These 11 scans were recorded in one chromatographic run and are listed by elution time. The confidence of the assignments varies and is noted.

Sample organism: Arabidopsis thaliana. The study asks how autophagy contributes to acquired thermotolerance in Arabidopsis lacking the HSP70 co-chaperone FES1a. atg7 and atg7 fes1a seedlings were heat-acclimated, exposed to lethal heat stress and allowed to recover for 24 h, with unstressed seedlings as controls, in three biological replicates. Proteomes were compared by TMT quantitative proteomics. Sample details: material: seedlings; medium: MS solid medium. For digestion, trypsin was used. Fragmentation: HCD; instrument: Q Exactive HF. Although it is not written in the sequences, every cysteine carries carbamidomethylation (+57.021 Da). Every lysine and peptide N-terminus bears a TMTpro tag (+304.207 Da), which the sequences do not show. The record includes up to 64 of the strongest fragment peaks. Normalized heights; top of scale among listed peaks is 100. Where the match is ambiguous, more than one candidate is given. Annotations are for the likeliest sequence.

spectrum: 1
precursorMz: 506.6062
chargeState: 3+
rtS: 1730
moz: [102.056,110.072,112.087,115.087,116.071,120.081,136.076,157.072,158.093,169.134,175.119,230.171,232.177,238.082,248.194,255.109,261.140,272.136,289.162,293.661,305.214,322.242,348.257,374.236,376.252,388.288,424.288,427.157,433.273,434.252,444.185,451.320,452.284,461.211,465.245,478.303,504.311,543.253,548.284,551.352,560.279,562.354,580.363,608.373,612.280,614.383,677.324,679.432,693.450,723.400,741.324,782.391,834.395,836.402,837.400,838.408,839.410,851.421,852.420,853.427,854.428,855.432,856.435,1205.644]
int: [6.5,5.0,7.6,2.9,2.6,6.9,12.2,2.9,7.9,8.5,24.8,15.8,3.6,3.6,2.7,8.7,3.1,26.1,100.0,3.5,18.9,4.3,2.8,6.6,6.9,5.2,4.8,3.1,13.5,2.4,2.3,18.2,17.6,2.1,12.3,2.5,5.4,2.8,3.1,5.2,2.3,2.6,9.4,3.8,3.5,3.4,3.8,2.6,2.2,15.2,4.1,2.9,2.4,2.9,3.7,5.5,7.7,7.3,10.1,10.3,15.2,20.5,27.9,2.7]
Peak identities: 451.320 is y1 +K | 580.363 is y2 +E | 679.432 is y3 +V | 465.245 is b1 +C | 612.280 is b2 +M[Oxidation] | 741.324 is b3 +E | 562.354 is y2-H2O | 548.284 is b2-CH4SO | 677.324 is b3-CH4SO | 102.056 is immonium E | 305.214 is tag ion
Likeliest peptide: CM[Oxidation]EPVEK with an M+1 precursor [0.85]
Modified residues: oxidation on M2; Cleavages seen: 6 of 6

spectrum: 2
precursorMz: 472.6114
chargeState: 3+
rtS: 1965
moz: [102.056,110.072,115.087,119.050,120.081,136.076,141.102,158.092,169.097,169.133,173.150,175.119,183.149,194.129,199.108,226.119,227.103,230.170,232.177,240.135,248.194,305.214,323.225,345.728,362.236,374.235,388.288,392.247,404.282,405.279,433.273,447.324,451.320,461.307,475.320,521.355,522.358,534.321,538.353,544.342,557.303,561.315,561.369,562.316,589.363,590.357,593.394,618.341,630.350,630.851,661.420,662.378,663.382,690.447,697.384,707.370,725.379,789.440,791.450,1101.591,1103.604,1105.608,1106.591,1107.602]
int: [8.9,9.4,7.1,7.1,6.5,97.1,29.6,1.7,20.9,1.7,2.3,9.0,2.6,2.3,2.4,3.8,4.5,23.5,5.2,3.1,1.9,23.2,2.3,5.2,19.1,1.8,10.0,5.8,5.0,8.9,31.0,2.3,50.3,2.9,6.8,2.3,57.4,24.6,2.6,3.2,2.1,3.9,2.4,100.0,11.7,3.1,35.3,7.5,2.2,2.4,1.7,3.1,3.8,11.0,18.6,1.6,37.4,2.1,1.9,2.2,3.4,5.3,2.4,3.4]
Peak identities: 451.320 is y1 +K | 522.358 is y2 +A | 593.394 is y3 +A | 690.447 is y4 +P | 345.728 is y4(2+) | 362.236 is b1 +G | 433.273 is b2 +A | 562.316 is b3 +E | 725.379 is b4 +Y | 707.370 is b4-H2O | 405.279 is a2 | 534.321 is a3 | 697.384 is a4 | 141.102 is PA-CO internal | 169.097 is PA internal | 240.135 is PAA internal | 102.056 is immonium E | 136.076 is immonium Y | 305.214 is tag ion
Likeliest peptide: GAEYPAAK with an M+1 precursor [0.99]
Modified residues: only the fixed ones; Cleavages seen: 7 of 7

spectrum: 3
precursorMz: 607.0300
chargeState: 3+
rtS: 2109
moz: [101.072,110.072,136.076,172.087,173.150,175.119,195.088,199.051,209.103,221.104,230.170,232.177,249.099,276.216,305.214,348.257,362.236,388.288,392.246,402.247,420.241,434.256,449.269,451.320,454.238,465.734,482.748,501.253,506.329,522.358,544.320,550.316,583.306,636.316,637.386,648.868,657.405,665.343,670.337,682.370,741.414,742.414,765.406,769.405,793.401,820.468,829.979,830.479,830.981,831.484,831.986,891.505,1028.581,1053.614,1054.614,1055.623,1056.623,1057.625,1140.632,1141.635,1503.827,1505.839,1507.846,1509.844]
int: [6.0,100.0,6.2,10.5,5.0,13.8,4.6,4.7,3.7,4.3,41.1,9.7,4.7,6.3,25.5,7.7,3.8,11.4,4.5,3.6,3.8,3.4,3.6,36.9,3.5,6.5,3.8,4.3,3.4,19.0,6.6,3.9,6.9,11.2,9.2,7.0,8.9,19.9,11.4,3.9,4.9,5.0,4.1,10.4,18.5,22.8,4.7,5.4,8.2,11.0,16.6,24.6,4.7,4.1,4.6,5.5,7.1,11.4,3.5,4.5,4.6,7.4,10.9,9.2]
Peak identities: 451.320 is y1 +K | 522.358 is y2 +A | 637.386 is y3 +D | 392.246 is b1 +S | 636.316 is b3 +ED | 648.868 is b6(2+) +KID | 305.214 is tag ion
Likeliest peptide: SEDKIDAK with an M+1 precursor [0.75]

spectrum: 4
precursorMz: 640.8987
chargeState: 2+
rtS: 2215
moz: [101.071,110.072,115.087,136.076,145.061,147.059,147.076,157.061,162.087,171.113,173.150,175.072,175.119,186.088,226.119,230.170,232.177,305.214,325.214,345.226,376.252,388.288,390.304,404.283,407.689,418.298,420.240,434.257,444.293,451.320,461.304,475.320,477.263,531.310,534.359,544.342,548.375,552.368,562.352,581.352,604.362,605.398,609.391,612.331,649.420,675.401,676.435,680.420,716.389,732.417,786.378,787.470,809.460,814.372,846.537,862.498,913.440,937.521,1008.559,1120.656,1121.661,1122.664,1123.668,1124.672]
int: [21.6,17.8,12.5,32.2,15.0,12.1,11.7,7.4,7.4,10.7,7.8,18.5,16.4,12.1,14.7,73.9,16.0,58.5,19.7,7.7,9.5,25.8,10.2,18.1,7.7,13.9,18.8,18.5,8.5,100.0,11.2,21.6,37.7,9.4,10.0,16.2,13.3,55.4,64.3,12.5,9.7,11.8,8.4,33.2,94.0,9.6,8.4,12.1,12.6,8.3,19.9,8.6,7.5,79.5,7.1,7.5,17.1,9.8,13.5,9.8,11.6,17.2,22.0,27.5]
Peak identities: 451.320 is y1 +K | 548.375 is y2 +P | 605.398 is y3 +G | 676.435 is y4 +A | 862.498 is y6 +GE | 418.298 is b1 +I | 475.320 is b2 +G | 604.362 is b3 +E | 675.401 is b4 +A | 732.417 is b5 +G | 787.470 is y5-H2O | 390.304 is a1 | 305.214 is tag ion
Likeliest peptide: IGEAGPK with an M+1 precursor [0.99]
Modified residues: only the fixed ones; Cleavages seen: 6 of 6

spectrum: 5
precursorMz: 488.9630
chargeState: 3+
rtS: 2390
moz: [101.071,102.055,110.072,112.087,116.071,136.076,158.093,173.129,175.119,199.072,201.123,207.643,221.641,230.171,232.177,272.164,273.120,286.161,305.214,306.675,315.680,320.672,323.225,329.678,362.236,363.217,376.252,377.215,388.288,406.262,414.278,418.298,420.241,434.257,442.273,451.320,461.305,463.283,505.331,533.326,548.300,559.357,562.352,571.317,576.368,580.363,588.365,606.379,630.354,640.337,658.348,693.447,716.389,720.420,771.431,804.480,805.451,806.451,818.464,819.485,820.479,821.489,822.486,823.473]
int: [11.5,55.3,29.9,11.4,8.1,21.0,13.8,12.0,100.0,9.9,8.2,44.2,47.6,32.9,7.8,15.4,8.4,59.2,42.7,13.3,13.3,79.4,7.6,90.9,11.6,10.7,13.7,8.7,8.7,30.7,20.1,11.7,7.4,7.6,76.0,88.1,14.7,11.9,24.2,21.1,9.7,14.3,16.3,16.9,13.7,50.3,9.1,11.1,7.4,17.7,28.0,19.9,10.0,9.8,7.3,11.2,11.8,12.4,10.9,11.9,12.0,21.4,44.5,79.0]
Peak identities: 451.320 is y1 +K | 580.363 is y2 +E | 693.447 is y3 +L | 442.273 is b1 +H | 221.641 is b1(2+) | 571.317 is b2 +E | 286.161 is b2(2+) | 658.348 is b3 +S | 329.678 is b3(2+) | 771.431 is b4 +L | 562.352 is y2-H2O | 640.337 is b3-H2O | 320.672 is b3-H2O(2+) | 377.215 is b4-H2O(2+) | 414.278 is a1 | 630.354 is a3 | 173.129 is SL-CO internal | 201.123 is SL internal | 102.055 is immonium E | 110.072 is immonium H | 305.214 is tag ion
Likeliest peptide: HESLLEK with an M+1 precursor [0.98]
Modified residues: only the fixed ones; Cleavages seen: 6 of 6; Taxon: Arabidopsis thaliana

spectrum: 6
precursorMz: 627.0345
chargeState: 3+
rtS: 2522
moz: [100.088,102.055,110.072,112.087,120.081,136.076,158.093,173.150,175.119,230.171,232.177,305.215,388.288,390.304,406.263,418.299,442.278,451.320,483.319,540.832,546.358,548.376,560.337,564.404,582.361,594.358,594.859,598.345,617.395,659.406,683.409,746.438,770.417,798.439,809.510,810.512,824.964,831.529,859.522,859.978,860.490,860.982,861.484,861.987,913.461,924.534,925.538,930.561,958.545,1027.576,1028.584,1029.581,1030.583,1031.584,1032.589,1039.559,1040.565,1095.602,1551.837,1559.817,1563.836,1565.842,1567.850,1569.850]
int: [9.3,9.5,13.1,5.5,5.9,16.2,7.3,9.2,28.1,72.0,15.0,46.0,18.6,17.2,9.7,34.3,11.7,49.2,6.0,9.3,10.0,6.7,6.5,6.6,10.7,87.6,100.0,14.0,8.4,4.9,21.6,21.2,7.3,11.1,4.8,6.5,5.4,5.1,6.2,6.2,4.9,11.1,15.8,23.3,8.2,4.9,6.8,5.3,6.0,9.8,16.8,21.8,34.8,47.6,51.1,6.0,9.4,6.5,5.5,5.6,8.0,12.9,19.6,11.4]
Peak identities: 451.320 is y1 +K | 582.361 is y2 +M | 683.409 is y3 +T | 798.439 is y4 +D | 913.461 is y5 +D | 418.299 is b1 +L | 483.319 is b3(2+) +KD | 540.832 is b4(2+) +D | 598.345 is b5(2+) +D | 390.304 is a1 | 305.215 is tag ion
Likeliest peptide: LKDDDTMK with an M+1 precursor [0.99]
Modified residues: only the fixed ones; Cleavages seen: 6 of 7

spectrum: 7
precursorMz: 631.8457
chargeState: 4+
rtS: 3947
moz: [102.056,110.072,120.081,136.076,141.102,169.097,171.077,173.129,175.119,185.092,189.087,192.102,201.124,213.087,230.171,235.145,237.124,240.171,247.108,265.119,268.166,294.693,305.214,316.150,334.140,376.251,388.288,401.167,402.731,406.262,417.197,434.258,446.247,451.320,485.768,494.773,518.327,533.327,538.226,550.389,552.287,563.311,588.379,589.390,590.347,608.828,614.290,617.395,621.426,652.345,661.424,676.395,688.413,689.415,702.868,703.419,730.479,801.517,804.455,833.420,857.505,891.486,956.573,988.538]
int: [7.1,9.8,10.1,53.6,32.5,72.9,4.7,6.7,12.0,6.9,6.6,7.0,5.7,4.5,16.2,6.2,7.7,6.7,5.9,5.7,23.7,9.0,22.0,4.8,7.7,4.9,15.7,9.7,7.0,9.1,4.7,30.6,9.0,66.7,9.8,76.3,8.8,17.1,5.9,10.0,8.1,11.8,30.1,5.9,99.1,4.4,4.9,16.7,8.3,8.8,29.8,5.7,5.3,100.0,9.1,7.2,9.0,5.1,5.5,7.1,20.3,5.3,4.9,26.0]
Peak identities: 451.320 is y1 +K | 588.379 is y2 +H | 294.693 is y2(2+) | 804.455 is y4 +TD | 402.731 is y4(2+) | 891.486 is y5 +S | 446.247 is y5(2+) | 988.538 is y6 +P | 494.773 is y6(2+) | 552.287 is y7(2+) +D | 608.828 is y8(2+) +L | 652.345 is y9(2+) +S | 702.868 is y10(2+) +T | 434.258 is b1 +E | 533.327 is b2 +V | 590.347 is b3 +G | 689.415 is b4 +V | 857.505 is b6 +PA | 956.573 is b7 +V | 485.768 is y6-H2O(2+) | 406.262 is a1 | 661.424 is a4 | 141.102 is PA-CO internal | 169.097 is PA internal | 171.077 is TS-H2O internal | 173.129 is SL-CO internal | 185.092 is PS internal | 189.087 is TS internal | 201.124 is SL internal | 213.087 is DP internal | 237.124 is YT-CO internal | 247.108 is YT-H2O internal | 265.119 is YT internal | 268.166 is VPA internal | 316.150 is SLD internal | 401.167 is DPST internal | 417.197 is TSLD internal | 538.226 is PSTDH internal | 102.056 is immonium E | 110.072 is immonium H | 136.076 is immonium Y | 305.214 is tag ion
Likeliest peptide: EVGVPAVYTSLDPSTDHK with an M+1 precursor [0.99]
Modified residues: only the fixed ones; Cleavages seen: 15 of 17

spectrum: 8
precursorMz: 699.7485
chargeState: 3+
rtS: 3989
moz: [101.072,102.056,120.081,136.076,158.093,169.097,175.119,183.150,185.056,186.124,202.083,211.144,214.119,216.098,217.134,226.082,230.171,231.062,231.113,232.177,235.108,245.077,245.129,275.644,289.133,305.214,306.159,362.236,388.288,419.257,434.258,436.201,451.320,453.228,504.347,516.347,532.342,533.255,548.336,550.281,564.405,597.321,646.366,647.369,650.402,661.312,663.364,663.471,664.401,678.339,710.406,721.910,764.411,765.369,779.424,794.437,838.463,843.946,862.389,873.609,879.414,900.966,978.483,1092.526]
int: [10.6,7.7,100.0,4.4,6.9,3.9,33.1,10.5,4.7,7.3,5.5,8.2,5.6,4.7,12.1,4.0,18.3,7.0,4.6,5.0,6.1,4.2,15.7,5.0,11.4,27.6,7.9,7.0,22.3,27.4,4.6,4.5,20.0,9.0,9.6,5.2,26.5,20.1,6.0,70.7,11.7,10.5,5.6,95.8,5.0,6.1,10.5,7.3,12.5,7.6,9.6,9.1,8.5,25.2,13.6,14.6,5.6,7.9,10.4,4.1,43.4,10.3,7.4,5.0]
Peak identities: 451.320 is y1 +K | 564.405 is y2 +I | 663.471 is y3 +V | 873.609 is y5 +PI | 434.258 is b1 +E | 597.321 is b2 +Y | 710.406 is b3 +I | 838.463 is b4 +Q | 101.072 is immonium Q | 102.056 is immonium E | 136.076 is immonium Y | 305.214 is tag ion
Likeliest peptide: EYIQEQGAPIVIK with an M+1 precursor [0.90]
Modified residues: only the fixed ones; Cleavages seen: 8 of 12

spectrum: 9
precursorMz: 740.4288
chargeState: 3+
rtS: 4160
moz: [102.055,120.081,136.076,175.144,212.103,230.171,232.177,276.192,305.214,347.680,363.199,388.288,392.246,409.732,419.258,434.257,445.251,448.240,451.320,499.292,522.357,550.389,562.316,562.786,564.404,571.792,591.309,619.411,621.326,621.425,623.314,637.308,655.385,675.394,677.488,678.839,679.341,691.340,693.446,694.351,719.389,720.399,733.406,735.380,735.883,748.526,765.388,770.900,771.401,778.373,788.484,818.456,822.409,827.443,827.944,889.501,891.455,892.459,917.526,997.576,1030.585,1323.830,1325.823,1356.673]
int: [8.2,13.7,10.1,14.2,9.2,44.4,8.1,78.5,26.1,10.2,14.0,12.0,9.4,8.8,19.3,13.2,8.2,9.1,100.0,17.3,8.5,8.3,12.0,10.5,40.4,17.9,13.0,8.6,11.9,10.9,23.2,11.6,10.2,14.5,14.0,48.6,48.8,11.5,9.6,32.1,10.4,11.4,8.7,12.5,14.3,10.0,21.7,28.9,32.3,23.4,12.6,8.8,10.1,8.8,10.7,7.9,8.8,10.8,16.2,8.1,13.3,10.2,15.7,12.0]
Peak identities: 451.320 is y1 +K | 564.404 is y2 +L | 677.488 is y3 +L | 748.526 is y4 +A | 419.258 is b1 +N | 997.576 is b6 | 499.292 is b6(2+) | 621.326 is b8(2+) +ED | 1356.673 is b9 +D | 678.839 is b9(2+) | 735.380 is b10(2+) +I | 770.900 is b11(2+) +A | 827.443 is b12(2+) +L | 655.385 is b3-NH3 | 102.055 is immonium E | 305.214 is tag ion | 679.341 is b9(2+) M+1 | 735.883 is b10(2+) M+1 | 771.401 is b11(2+) M+1 | 827.944 is b12(2+) M+1
Likeliest peptide: NPRPLDEDDIALLK with an M+2 precursor [0.99]
Modified residues: only the fixed ones; Cleavages seen: 8 of 13; Taxon: Arabidopsis thaliana

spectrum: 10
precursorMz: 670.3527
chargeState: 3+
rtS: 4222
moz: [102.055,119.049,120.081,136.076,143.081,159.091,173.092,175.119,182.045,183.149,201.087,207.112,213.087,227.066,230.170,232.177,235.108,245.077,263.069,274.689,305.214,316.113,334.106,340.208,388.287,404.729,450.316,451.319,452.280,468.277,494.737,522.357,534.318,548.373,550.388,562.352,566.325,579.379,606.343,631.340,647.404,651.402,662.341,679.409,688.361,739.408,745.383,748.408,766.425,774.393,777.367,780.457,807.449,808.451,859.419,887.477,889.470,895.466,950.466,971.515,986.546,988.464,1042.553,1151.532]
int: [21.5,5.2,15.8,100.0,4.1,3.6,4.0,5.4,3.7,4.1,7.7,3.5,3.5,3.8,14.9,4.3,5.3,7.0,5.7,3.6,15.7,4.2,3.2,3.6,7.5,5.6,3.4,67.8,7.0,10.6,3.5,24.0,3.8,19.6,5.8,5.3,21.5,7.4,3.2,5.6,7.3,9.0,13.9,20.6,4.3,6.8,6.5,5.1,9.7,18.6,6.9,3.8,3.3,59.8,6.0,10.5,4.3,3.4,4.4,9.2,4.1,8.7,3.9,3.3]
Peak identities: 451.319 is y1 +K | 522.357 is y2 +A | 651.402 is y3 +E | 766.425 is y4 +D | 895.466 is y5 +E | 452.280 is b1 +F | 566.325 is b2 +N | 679.409 is b3 +L | 808.451 is b4 +E | 971.515 is b5 +Y | 1042.553 is b6 +A | 748.408 is y4-H2O | 780.457 is a4 | 143.081 is AA internal | 173.092 is AE-CO internal | 201.087 is AE internal | 207.112 is YA-CO internal | 227.066 is ED-H2O internal | 235.108 is YA internal | 245.077 is ED internal | 316.113 is AED internal | 102.055 is immonium E | 120.081 is immonium F | 136.076 is immonium Y | 305.214 is tag ion
Likeliest peptide: FNLEYAAEDEAK with an M+1 precursor [0.99]
Modified residues: only the fixed ones; Cleavages seen: 11 of 11

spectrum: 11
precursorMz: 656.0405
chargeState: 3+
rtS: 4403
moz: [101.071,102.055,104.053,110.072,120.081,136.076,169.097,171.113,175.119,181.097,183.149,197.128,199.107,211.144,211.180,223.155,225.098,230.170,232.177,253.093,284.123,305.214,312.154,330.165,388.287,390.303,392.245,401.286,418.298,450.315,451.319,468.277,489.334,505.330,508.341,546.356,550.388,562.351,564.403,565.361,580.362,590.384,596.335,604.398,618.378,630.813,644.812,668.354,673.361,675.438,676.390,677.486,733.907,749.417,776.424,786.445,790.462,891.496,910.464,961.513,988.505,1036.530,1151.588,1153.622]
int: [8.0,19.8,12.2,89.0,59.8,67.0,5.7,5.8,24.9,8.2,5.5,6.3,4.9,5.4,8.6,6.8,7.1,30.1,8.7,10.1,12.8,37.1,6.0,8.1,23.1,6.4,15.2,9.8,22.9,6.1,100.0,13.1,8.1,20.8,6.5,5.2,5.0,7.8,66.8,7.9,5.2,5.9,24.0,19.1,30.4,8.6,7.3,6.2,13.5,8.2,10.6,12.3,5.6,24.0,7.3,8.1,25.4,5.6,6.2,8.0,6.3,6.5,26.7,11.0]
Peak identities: 451.319 is y1 +K | 564.403 is y2 +L | 677.486 is y3 +I | 392.245 is b1 +S | 505.330 is b2 +L | 604.398 is b3 +V | 675.438 is b4 +A | 790.462 is b5 +D | 1036.530 is b7 +MD | 644.812 is b9(2+) +DH | 104.053 is immonium M | 110.072 is immonium H | 305.214 is tag ion
Likeliest peptide: SLVADMDDHILK with an M+1 precursor [0.99]
Modified residues: only the fixed ones; Cleavages seen: 9 of 11